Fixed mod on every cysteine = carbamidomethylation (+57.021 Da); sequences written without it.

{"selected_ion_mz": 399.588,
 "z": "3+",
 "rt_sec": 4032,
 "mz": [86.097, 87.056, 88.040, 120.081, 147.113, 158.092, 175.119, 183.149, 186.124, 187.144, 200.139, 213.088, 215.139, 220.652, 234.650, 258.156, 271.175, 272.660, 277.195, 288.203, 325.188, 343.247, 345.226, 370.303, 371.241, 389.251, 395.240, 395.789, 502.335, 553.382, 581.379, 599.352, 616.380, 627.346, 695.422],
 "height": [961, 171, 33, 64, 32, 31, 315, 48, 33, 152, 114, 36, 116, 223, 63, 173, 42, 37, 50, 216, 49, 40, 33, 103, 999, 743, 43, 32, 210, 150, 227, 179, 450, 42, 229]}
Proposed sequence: TRLPINITIR (very high)
Mods: none | Elemental formula: C53H97N17O14 | Calculated monoisotopic mass: 1195.7401 Da | Intensity explained: 86% | Cleavages seen: 8 of 9 | From protein: inorganic diphosphatase (Pden_3659, A1B882) | Protein positions: 104-113 | Protein's organism: Paracoccus denitrificans | Precursor neutral mass: 1195.742 Da | Residues whose order the peaks leave open: T1-R2
Peak identities: [(86.097, "L/I immonium"), (87.056, "N immonium"), (158.092, "y1-17"), (175.119, "y1"), (186.124, "b3^2+"), (187.144, "int. IT-28"), (215.139, "int. IT"), (234.650, "b4^2+"), (258.156, "b2"), (271.175, "y2-17"), (288.203, "y2"), (325.188, "int. PIN"), (343.247, "a3"), (371.241, "b3"), (389.251, "y3"), (502.335, "y4"), (553.382, "a5"), (581.379, "b5"), (599.352, "y5-17"), (616.380, "y5"), (695.422, "b6")]

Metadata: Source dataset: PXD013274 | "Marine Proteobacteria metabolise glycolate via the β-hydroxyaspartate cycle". Sample source (organism): Paracoccus denitrificans PD1222. For digestion, trypsin was used. Mass spectrometer used: Q Exactive.